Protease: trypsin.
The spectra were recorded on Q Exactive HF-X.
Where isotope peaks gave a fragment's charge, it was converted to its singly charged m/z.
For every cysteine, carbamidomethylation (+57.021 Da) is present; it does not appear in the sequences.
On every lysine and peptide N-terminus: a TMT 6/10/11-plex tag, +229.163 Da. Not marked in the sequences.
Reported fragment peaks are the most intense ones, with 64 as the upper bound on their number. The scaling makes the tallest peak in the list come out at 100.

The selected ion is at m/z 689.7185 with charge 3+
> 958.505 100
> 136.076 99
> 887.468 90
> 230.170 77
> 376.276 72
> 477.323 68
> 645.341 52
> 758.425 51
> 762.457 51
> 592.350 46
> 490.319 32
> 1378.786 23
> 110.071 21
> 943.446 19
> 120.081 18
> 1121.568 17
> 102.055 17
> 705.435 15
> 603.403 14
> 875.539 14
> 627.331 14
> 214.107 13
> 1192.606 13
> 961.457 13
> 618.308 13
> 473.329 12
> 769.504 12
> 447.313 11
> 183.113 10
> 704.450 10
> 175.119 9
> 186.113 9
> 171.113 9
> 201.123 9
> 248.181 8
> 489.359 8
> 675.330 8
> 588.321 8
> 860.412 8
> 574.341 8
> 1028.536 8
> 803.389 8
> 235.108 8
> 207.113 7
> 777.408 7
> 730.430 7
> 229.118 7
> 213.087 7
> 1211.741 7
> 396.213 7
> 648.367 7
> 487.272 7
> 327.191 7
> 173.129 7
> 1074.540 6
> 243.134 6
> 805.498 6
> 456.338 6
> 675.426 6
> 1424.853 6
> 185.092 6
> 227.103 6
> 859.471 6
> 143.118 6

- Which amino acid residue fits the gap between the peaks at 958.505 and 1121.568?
  With a residue mass of 163.063, tyrosine (Y) matches the gap of 163.063.

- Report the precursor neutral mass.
  By the relation M = (m/z − 1.00728) × 3, M is 2066.134 Da.

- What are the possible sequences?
  EQTGLEAYALGLDTK
Confidence: very strong, 99%
Close rivals: none close

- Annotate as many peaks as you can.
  [(958.51, "b(7)"), (136.08, "immonium Y"), (887.47, "b(6)"), (230.17, "tag ion"), (376.28, "y(1)"), (477.32, "y(2)"), (645.34, "b(4)"), (758.43, "b(5)"), (762.46, "y(5)"), (592.35, "y(3)"), (1121.57, "b(8)"), (102.06, "immonium E"), (705.44, "y(4)"), (875.54, "y(6)"), (627.33, "b(4)-H2O"), (1192.61, "b(9)"), (171.11, "internal GL"), (201.12, "internal LD-CO"), (588.32, "b(3)"), (574.34, "y(3)-H2O"), (235.11, "internal AY"), (207.11, "internal AY-CO"), (730.43, "a(5)"), (229.12, "internal LD"), (487.27, "b(2)"), (243.13, "internal LE"), (859.47, "a(6)"), (143.12, "internal GL-CO")]

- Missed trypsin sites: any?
  There are none.